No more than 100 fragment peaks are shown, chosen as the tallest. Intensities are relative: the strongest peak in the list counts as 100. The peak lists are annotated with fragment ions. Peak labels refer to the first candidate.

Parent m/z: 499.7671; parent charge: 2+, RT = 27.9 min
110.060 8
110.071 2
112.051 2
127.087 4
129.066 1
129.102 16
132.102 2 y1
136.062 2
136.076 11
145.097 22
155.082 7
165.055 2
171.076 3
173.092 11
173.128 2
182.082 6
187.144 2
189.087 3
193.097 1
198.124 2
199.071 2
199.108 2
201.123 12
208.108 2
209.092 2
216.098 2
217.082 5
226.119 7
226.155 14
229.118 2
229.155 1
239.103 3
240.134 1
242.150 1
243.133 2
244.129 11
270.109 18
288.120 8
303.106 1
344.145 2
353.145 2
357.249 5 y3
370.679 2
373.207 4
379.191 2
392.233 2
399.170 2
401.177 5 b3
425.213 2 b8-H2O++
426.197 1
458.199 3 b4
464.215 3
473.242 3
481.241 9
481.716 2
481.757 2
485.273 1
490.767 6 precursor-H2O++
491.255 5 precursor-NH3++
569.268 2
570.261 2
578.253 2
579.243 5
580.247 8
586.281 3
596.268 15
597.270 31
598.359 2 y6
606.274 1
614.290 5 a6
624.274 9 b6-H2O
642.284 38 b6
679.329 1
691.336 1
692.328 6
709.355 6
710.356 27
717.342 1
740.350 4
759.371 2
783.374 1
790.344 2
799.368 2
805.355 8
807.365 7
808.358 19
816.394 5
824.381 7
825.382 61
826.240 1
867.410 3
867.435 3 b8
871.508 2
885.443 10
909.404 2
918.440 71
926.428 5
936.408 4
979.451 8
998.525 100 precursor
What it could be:
1) REDGPSPKL	80%
Precursor neutral mass: 997.520 Da
Likely co-fragmented peptide: ATDIDKNGY, 2+, precursor 498.74. Ions: b2 173.09, y1 182.08, y2 239.10, b3 288.12, y3 353.15, y4 481.24, y5 596.27, y6 709.36, y7 824.38

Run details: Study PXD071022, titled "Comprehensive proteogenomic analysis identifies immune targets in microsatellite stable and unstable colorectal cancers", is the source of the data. The sample analysed here came from Homo sapiens. The sample: material: primary tumor tissue (colon); clinical group: colorectal adenocarcinoma; extract: HLA class I peptides (W6/32 immunoprecipitation). No protease digestion was performed before the peptides were measured. Analysis was carried out on Orbitrap Ascend.